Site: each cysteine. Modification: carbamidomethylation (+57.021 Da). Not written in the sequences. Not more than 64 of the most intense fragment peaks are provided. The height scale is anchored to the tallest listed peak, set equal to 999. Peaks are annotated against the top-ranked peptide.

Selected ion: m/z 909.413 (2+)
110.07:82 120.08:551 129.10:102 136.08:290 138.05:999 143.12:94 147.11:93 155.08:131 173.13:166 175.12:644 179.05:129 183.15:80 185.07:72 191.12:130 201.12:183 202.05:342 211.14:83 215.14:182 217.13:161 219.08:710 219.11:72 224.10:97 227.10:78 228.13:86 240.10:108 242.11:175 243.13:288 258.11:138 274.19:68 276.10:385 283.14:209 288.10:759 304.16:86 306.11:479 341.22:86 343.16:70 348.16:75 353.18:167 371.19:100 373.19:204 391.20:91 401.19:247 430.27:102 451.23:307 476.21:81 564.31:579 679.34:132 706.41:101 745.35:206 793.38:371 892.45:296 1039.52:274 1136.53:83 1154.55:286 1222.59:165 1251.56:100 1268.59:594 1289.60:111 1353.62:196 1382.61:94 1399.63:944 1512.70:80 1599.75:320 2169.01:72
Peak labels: 175.12 [y1 +R]; 304.16 [y2 +E]; 451.23 [y3 +F]; 564.31 [y4 +I]; 679.34 [y5 +D]; 793.38 [y6 +N]; 892.45 [y7 +V]; 1039.52 [y8 +F]; 1154.55 [y9 +S[+27.9949]]; 1268.59 [y10 +N]; 1399.63 [y11 +M]; 1512.70 [y12 +I]; 1599.75 [y13 +S]; 219.08 [b2 +AM[+15.9949]]; 306.11 [b3 +S]; 1136.53 [y9-18]; 1251.56 [y10-17]; 1382.61 [y11-17]; 155.08 [b2-64]; 242.11 [b3-64]; 288.10 [b3-18]; 401.19 [b4-18]; 173.13 [int. SI-28]; 201.12 [int. SI]; 343.16 [int. NDI]; 348.16 [int. M[+15.9949]SI]; 120.08 [Imm-F]
What it could be:
* AM[+15.9949]SIMNS[+27.9949]FVNDIFER - highly likely
Molecular formula: C78H120N20O26S2
Monoisotopic mass: 1816.8124 Da
Intensity explained: 59%
Bond coverage: 13 of 14
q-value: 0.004
Protein: Histone H2B (LOC118278906, A0A9R0DHW5)
Residues: 57-71
Species: Spodoptera frugiperda

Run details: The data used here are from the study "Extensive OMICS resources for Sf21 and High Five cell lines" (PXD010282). Species in the dataset: Spodoptera frugiperda and Trichoplusia ni. Sample details: strain: Sf21; material: cells; extract: tryptic peptides, high pH reversed-phase prefractionated; method: MaxQuant Andromeda peak list, HCD FTMS. The enzyme used for digestion was trypsin. Charge deconvolution was applied to those fragments whose charge was readable.